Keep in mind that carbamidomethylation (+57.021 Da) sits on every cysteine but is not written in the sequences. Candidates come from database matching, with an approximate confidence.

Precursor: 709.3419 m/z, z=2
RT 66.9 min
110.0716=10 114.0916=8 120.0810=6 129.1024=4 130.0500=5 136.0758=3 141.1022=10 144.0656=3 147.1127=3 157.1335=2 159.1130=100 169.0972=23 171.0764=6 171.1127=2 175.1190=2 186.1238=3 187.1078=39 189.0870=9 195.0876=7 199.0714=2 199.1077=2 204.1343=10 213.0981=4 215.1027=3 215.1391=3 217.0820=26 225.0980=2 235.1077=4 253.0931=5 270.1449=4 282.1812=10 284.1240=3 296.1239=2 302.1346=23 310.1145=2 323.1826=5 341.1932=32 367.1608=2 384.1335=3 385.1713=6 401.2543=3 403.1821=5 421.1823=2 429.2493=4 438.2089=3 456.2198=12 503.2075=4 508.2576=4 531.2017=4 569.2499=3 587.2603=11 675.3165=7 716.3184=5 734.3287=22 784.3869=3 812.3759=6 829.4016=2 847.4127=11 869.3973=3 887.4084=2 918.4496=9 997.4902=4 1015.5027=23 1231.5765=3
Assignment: SVDTPAIFMDHGK 99%
Mods: none; Calculated monoisotopic mass: 1416.6708 Da; Precursor mass error: -1.1 ppm; Intensity explained: 86%; Backbone bonds with an ion: 11 of 12; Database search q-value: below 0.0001; Precursor neutral mass: 1416.669 Da; Order taken from the database: S1-V2
Peak identities:
110.0716=10(immonium H) 114.0916=8(n/a) 120.0810=6(immonium F) 129.1024=4(y1-H2O+) 130.0500=5(n/a) 136.0758=3(n/a) 141.1022=10(n/a) 144.0656=3(n/a) 147.1127=3(y1+) 157.1335=2(n/a) 159.1130=100(a2+) 169.0972=23(b2-H2O+) 171.0764=6(n/a) 171.1127=2(internal TP-CO) 175.1190=2(n/a) 186.1238=3(y2-H2O+) 187.1078=39(b2+) 189.0870=9(internal DT-CO) 195.0876=7(internal HG) 199.0714=2(internal DT-H2O) 199.1077=2(internal TP) 204.1343=10(y2+) 213.0981=4(n/a) 215.1027=3(internal VD) 215.1391=3(n/a) 217.0820=26(internal DT) 225.0980=2(internal DH-CO) 235.1077=4(n/a) 253.0931=5(internal DH) 270.1449=4(internal TPA) 282.1812=10(internal PAI) 284.1240=3(b3-H2O+) 296.1239=2(n/a) 302.1346=23(b3+) 310.1145=2(internal DHG) 323.1826=5(y3-H2O+) 341.1932=32(y3+) 367.1608=2(n/a) 384.1335=3(internal MDH) 385.1713=6(b4-H2O+) 401.2543=3(n/a) 403.1821=5(b4+) 421.1823=2(n/a) 429.2493=4(internal PAIF) 438.2089=3(y4-H2O+) 456.2198=12(y4+) 503.2075=4(n/a) 508.2576=4(y9++) 531.2017=4(internal FMDH) 569.2499=3(y5-H2O+) 587.2603=11(y5+) 675.3165=7(internal PAIFMD) 716.3184=5(y6-H2O+) 734.3287=22(y6+) 784.3869=3(n/a) 812.3759=6(n/a) 829.4016=2(y7-H2O+) 847.4127=11(y7+) 869.3973=3(n/a) 887.4084=2(n/a) 918.4496=9(y8+) 997.4902=4(y9-H2O+) 1015.5027=23(y9+) 1231.5765=3(y11+)

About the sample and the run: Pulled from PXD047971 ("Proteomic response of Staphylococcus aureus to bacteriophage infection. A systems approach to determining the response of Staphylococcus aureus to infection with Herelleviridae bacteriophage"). Species of origin: Staphylococcus aureus. Experimental condition: strain: SA191REV (sequence type 239); material: cells; medium: LB. Digested with trypsin. The experiment used Q Exactive HF as its mass spectrometer.